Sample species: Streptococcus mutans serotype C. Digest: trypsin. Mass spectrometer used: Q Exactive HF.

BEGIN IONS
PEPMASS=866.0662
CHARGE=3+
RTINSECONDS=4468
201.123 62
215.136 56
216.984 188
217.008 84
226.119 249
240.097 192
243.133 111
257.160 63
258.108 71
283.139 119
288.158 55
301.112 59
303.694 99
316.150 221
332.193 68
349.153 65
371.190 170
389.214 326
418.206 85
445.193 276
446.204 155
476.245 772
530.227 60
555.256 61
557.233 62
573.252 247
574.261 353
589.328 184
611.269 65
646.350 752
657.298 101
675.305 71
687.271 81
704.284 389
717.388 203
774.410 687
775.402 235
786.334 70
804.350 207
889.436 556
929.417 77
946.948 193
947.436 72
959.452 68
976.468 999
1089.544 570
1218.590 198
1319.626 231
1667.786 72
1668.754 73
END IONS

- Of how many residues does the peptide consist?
  Length: 25 residues.

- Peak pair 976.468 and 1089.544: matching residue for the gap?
  It works out to 113.076, which fits leucine or isoleucine (L/I) (residue mass 113.084).

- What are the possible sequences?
    SDIEQMPQGYQTELSDGAGISGGQK, probability 99%

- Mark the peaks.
  976.468 [y11], 476.245 [y5], 646.350 [y7], 774.410 [y9], 1089.544 [y12], 889.436 [y10], 704.284 [b6], 574.261 [internal PQGYQ], 389.214 [y4], 445.193 [b4], 226.119 [internal PQ], 573.252 [b5], 316.150 [b3], 717.388 [y8], 1218.590 [y13], 946.948 [y19(2+)], 240.097 [internal EQ-H2O], 589.328 [y6], 371.190 [internal IEQ], 446.204 [internal PQGY], 283.139 [internal PQG], 243.133 [internal IE], 687.271 [b6-NH3], 1667.786 [y17], 675.305 [internal PQGYQT], 258.108 [internal EQ], 332.193 [y3], 349.153 [internal QGY], 257.160 [y2-H2O], 201.123 [internal LS], 301.112 [internal DGAG], 288.158 [a3]